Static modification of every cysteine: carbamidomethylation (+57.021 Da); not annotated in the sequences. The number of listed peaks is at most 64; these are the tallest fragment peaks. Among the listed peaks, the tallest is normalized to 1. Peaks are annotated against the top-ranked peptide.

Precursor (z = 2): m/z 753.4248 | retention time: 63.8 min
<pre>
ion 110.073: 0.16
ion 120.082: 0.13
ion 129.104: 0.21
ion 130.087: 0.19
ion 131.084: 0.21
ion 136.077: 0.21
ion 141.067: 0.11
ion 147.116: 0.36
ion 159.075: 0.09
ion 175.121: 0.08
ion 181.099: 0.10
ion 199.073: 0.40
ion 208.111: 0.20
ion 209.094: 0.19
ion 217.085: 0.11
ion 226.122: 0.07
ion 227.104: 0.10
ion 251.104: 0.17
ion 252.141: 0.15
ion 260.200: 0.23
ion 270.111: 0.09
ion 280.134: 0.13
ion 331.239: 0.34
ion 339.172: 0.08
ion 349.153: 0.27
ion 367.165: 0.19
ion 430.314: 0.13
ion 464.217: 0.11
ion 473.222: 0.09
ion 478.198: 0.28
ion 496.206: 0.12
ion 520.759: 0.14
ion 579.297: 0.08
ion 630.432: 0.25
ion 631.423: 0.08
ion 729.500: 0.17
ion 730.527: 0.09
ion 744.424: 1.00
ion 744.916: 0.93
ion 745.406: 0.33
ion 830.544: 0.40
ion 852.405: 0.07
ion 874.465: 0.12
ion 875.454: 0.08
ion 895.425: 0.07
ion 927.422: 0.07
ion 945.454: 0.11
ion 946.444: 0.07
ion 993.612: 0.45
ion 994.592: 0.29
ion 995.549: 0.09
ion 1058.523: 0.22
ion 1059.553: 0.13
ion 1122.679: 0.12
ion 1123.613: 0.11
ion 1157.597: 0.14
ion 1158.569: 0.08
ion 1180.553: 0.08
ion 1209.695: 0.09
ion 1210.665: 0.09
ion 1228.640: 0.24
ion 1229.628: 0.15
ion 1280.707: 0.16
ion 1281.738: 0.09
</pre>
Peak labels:
129.10 → y1-H2O
130.09 → y1-NH3
136.08 → imm. Y
147.12 → y1
199.07 → internal SE-H2O
208.11 → b2-H2O
209.09 → b2-NH3
217.09 → internal SE
226.12 → b2
260.20 → y2
280.13 → b3-NH3
331.24 → y3
367.17 → b4-NH3
496.21 → b5-NH3
630.43 → y6
729.50 → y7
744.42 → precursor-H2O^2
744.92 → precursor-NH3^2
830.54 → y8
945.45 → b9-H2O
993.61 → y9
1058.52 → b10-H2O
1157.60 → b11-H2O
1209.70 → y11
1228.64 → b12-H2O
1229.63 → b12-NH3
Shortlist: {"QPASEYTVSLVAIK": 0.99}
Mods: none; Molecular formula: C68H112N16O22; Error: +14.2 ppm; Explained intensity: 60%; Bond coverage: 9 of 13; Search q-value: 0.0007; Protein match: Fibronectin (FN1, P02751); Location: 1057-1070; Measured neutral mass: 1504.835 Da

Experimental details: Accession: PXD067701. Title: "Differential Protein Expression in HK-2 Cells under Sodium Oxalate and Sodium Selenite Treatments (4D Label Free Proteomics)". Sampled organism(s): Homo sapiens. The sample: strain: HK-2; material: cells. The digestion used trypsin. MS/MS on Q Exactive, fragmentation by HCD.